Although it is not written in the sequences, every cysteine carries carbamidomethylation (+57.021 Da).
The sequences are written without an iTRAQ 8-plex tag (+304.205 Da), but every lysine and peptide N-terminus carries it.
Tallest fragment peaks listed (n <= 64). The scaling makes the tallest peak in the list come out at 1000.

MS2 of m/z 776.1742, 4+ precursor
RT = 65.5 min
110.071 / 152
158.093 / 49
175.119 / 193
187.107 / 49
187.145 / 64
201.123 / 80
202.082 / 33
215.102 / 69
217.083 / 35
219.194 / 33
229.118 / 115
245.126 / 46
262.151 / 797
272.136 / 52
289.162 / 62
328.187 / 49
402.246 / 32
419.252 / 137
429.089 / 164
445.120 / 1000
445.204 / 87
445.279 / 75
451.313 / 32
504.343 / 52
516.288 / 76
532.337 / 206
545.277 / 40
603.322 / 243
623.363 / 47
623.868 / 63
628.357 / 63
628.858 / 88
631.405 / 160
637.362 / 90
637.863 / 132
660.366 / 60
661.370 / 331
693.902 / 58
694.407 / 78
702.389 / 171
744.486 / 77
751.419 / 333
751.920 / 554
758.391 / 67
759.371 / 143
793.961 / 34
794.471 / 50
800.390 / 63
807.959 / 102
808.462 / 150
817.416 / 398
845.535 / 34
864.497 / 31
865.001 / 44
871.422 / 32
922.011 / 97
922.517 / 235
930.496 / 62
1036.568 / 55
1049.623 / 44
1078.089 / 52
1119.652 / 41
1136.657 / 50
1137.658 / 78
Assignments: 110.071 imm. H, 158.093 y1-17, 175.119 y1, 272.136 y2-17, 289.162 y2, 328.187 internal IDV, 402.246 y3, 419.252 b1, 504.343 a2, 516.288 y4, 532.337 b2, 603.322 y5, 628.357 b9-18^2+, 628.858 b9-17^2+, 631.405 b3, 637.362 b9^2+, 637.863 b9^2+ 13C, 693.902 b10^2+, 694.407 b10^2+ 13C, 702.389 y6, 744.486 b4, 751.419 b11^2+, 751.920 b11^2+ 13C, 800.390 y7-17, 807.959 b12^2+, 808.462 b12^2+ 13C, 817.416 y7, 845.535 b5, 864.497 b13^2+, 865.001 b13^2+ 13C, 922.011 b14^2+, 930.496 y8, 1049.623 b7, 1078.089 b17-17^2+, 1136.657 b8
Interpretation: NLVLTGFSHIDLIDLDTIDVSNLNR
Confidence: high, 99%
PTMs: only the fixed ones
Chemical formula: C130[13C]7H225N36[15N]O44
Calculated mass: 3100.6711 Da
Share of listed intensity explained: 52%
Backbone bonds with an ion: 21 of 24
Source protein: SUMO-activating enzyme subunit 2 (Uba2, B1WC32)
Residues: 35-59
Measured neutral mass: 3100.668 Da
Order not fixed by the main ion series: G6-F7, L15-T17

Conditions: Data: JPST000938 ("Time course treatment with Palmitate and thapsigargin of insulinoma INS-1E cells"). The sample is from Rattus rattus. Recorded for this sample: material: INS-1E insulinoma cells; strain: INS-1E. For digestion, trypsin was used. Spectra from LTQ Orbitrap Velos, fragmentation method HCD.